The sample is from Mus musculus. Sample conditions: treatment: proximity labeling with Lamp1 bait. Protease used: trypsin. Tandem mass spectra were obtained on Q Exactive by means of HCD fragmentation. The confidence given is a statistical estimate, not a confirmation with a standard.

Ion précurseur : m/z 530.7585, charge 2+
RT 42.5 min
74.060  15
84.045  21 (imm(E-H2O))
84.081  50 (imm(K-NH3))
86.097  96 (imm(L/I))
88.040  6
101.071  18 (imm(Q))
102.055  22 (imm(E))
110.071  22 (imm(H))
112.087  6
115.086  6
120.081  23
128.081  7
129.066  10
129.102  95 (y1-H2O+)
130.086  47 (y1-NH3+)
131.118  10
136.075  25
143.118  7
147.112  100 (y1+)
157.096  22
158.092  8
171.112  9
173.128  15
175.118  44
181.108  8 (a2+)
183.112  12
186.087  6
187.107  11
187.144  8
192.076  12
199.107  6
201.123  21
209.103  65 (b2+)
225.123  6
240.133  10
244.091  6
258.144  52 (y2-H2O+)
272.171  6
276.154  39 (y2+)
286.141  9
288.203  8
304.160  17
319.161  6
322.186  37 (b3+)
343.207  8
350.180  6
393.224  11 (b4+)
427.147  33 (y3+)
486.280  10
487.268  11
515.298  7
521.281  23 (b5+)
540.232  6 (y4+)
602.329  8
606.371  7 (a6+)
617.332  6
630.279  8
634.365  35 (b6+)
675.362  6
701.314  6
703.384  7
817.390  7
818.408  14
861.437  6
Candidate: AHIAQLC[+47.9847]EK, probability 90%
Chemical formula: C43H73N13O16S
Precursor error: +0.5 ppm
Cleavages seen: 7 of 8
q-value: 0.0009
Order not shown by the fragments: A1-H2